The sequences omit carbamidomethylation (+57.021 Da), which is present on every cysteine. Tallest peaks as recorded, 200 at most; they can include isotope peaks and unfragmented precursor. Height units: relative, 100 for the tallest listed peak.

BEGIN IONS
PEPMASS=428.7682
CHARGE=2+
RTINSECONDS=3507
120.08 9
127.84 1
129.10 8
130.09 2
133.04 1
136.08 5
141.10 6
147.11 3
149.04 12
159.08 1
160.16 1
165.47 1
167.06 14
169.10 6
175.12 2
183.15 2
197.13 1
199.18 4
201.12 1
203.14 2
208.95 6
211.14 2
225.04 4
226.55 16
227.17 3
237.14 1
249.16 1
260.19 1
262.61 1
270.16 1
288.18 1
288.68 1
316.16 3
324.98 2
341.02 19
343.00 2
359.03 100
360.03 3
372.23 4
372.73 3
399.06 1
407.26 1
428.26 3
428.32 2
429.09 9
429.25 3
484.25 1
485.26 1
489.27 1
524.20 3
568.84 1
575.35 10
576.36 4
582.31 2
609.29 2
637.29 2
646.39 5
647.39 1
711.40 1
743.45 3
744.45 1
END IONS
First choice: LPAPAFIK
Confidence in the match: probable, 90%
Modified residues: none
Elemental formula: C43H69N9O9
Mass error: +0.0 ppm
Share of listed intensity explained: 19%
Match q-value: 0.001
From protein: PAS domain S-box protein (CBS1_07025, A0AAE6CEA5)
Neutral mass: 855.522 Da
Order not fixed by the main ion series: P4-A5
Annotated peaks:
m/z 147.11: y1
m/z 260.19: y2
m/z 407.26: y3
m/z 575.35: y5
m/z 288.18: y5 2+
m/z 646.39: y6
m/z 743.45: y7
m/z 372.23: y7 2+
m/z 211.14: b2
m/z 129.10: y1-H2O
m/z 130.09: y1-NH3
m/z 183.15: a2
m/z 120.08: immonium F
m/z 372.73: y7 2+ M+1
m/z 576.36: y5 M+1
m/z 647.39: y6 M+1
m/z 744.45: y7 M+1

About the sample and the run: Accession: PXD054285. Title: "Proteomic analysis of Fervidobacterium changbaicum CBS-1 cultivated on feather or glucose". organism=Fervidobacterium changbaicum. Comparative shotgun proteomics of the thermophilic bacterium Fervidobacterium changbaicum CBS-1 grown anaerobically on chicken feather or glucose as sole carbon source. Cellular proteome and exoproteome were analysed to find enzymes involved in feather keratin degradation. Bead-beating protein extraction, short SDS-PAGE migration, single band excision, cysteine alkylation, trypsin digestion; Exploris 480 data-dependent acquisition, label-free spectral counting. Cleavage enzyme: trypsin. The spectra were recorded on Orbitrap Exploris 480.